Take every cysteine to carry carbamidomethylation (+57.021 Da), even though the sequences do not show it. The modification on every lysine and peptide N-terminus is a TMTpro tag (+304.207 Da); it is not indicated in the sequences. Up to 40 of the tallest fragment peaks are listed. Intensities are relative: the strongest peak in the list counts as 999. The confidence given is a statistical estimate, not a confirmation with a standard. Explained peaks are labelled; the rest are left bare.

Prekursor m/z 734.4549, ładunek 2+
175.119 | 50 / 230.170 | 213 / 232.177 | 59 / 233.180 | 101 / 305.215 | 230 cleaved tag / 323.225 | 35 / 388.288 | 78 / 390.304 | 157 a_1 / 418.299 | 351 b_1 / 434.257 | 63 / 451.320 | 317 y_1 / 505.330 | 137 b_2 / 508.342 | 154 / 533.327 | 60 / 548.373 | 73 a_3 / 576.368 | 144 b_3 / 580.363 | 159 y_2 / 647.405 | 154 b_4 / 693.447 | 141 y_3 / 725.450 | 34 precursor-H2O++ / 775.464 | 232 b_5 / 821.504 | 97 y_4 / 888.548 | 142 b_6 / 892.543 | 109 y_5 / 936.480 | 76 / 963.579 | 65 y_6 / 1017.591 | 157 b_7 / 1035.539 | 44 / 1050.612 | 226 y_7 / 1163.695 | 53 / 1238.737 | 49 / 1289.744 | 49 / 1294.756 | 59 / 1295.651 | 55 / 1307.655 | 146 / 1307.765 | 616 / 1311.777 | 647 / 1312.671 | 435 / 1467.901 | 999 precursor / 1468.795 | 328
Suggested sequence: ISAAQLEK (confidence 99%)
Modifications: only the fixed ones
Calculated monoisotopic mass: 1466.8954 Da
Precursor error: -0.1 ppm
Intensity explained: 54%
Protein's organism: Python bivittatus
Measured neutral mass: 1466.895 Da

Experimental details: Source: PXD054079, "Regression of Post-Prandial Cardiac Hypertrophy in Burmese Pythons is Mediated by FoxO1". Sample: Python bivittatus. Sample conditions: material: heart ventricle tissue; mixed: pooled feeding timepoints (TMT multiplex). Digestion: trypsin. What were the spectra measured on? Q Exactive HF-X. The software merged each recognised isotope cluster into one peak at charge 1.